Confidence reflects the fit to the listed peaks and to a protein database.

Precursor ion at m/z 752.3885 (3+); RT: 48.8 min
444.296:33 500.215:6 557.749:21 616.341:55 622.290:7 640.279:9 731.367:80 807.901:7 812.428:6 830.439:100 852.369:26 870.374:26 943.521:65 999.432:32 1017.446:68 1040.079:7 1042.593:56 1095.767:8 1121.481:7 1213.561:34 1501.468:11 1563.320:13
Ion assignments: 444.296 is y4+, 616.341 is y6+ +GD, 731.367 is y7+ +D, 830.439 is y8+ +V, 943.521 is y9+ +L, 1042.593 is y10+ +V, 640.279 is b5+, 870.374 is b7+ +ET, 1017.446 is b8+ +F, 1213.561 is b10+ +PV, 812.428 is y8-H2O+, 852.369 is b7-H2O+, 999.432 is b8-H2O+, 622.290 is int PTFFE
Putative peptide: M[Oxidation]PTFFETFPVVLVDGDGIVR
Chance of being right: 0.90
Formula: C105H159N23O30S | Theoretical neutral mass: 2254.1344 Da | Intensity explained: 88% | Bonds covered: 9 of 19 | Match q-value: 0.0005 | Protein's organism: Arabidopsis thaliana | Residues whose order the peaks leave open: M1-F5, E6-T7, P9-V10, G15-D16, G17-R20

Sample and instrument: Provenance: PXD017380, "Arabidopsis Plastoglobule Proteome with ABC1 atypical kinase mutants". In terms of species, the sample is from Arabidopsis thaliana. Sample conditions: strain: Col-0; time: 2.5 weeks growth; medium: soil, 16 hour photoperiod. The proteins underwent trypsin digestion. The mass spectrometer used for acquisition was Q Exactive.